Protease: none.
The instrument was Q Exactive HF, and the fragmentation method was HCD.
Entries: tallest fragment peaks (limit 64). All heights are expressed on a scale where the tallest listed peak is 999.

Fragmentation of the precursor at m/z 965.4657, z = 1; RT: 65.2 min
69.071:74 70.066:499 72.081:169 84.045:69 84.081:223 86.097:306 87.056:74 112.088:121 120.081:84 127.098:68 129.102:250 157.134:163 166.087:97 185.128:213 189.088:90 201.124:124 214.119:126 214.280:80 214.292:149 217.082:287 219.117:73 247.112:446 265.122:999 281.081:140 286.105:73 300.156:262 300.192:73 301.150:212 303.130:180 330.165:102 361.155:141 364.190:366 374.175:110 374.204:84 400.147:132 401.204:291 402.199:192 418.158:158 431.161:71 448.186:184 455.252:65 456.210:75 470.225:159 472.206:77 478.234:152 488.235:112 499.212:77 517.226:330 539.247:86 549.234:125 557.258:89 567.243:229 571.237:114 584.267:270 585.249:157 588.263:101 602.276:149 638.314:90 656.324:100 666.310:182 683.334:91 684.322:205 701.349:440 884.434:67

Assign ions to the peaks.
265.122 is y2, 364.190 is y3, 478.234 is y4, 666.310 is y6, 185.128 is b2, 300.156 is b3, 401.204 is b4, 488.235 is b5, 602.276 is b6, 701.349 is b7, 201.124 is y2-CH4SO, 247.112 is y2-H2O, 300.192 is y3-CH4SO, 470.225 is b5-H2O, 584.267 is b6-H2O, 585.249 is b6-NH3, 683.334 is b7-H2O, 684.322 is b7-NH3, 157.134 is a2, 189.088 is int(TS), 214.119 is int(NV), 217.082 is int(DT), 301.150 is int(SNV), 303.130 is int(TSN), 330.165 is int(LDT), 361.155 is int(NVM(ox)), 402.199 is int(TSNV), 418.158 is int(DTSN), 448.186 is int(SNVM(ox)), 72.081 is imm V, 86.097 is imm L/I, 87.056 is imm N

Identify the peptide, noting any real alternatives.
ALDTSNVM(ox)V
Est. probability: 0.99

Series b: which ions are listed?
b2, b3, b4, b5, b6 and b7.